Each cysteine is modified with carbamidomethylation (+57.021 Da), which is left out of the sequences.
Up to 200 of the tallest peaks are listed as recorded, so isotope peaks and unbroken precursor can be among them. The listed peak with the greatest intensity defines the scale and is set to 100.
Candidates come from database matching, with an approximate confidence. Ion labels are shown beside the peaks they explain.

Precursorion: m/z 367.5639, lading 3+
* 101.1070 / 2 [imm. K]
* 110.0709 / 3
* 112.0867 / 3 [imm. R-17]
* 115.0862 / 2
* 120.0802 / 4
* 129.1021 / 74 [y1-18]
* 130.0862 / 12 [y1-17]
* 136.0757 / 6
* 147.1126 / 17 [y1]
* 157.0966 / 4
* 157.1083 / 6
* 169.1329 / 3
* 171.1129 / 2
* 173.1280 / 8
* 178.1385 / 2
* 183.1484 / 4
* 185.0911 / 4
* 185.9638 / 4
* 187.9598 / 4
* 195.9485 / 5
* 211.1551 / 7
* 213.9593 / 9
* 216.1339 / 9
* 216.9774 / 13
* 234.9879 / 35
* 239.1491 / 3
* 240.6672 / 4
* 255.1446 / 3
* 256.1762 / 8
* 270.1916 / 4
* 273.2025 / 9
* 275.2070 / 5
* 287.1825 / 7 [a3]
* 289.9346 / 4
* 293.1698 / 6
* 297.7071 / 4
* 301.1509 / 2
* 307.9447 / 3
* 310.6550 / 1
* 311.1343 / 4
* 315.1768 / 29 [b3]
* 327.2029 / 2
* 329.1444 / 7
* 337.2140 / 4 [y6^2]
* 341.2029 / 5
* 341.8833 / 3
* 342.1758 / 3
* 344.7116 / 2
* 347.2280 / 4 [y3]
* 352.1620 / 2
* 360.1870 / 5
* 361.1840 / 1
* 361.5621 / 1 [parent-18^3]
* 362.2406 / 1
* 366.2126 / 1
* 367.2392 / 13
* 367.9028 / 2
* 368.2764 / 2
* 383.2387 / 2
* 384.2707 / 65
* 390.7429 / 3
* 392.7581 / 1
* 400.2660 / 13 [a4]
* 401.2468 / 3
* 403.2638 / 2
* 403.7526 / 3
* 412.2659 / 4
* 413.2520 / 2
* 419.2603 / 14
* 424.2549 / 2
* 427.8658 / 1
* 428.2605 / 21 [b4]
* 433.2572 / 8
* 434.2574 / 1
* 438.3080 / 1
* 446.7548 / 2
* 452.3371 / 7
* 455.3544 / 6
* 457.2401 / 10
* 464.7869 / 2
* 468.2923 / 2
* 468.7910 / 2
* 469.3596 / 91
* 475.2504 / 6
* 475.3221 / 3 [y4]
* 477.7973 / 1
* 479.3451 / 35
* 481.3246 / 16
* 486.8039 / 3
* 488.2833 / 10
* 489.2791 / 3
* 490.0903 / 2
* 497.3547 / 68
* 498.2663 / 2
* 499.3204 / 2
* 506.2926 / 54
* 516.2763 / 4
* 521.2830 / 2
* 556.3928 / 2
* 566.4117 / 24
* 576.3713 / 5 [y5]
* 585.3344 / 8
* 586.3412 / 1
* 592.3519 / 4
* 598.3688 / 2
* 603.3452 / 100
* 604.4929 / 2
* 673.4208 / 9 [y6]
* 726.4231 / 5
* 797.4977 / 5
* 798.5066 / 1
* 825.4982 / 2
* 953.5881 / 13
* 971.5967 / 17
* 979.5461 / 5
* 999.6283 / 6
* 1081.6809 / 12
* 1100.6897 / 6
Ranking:
1) RSALPTKTVK | 90%
Modifications: none; Formula: C48H89N15O14; Error: -1.3 ppm; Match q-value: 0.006; From protein: Zinc finger HIT domain-containing protein 3 (ZNHIT3, Q15649); Protein's organism: Homo sapiens; Residues whose order the peaks leave open: R1-A3, T8-V9
Probably mixed in: RVKLPSGSKK (3+, m/z 367.24): 256.1762 [b2] | 275.2070 [y2] | 362.2406 [y3] | 384.2707 [b3] | 419.2603 [y4] | 497.3547 [b4] | 506.2926 [y5] | 603.3452 [y6] | 953.5881 [b9]

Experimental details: The biological material was derived from Homo sapiens. A protease was not used on the sample before the peptides were measured. The peptides were measured on Orbitrap Fusion Lumos.